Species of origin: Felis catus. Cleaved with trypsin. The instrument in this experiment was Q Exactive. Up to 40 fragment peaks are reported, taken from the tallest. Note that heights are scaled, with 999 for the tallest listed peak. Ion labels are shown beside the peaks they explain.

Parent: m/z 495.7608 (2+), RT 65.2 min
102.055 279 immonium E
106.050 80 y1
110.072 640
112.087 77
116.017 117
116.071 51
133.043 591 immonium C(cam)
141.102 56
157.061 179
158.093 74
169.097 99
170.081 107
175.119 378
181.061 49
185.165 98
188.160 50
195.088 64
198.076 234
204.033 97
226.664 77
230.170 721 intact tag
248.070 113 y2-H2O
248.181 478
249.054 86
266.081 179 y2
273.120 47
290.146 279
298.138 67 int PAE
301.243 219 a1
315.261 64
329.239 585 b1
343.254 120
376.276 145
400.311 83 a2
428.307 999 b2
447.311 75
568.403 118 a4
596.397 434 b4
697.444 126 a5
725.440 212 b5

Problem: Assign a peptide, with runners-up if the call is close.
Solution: (tmt)-VVPAEC(cam)S (98%)

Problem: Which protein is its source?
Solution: Ig-like domain-containing protein (A0ABI7XRD6), residues 100 to 106; the same sequence is also encoded elsewhere (other genes: 17).

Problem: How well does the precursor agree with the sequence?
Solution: theoretical_mz=495.7600; error=+1.6 ppm.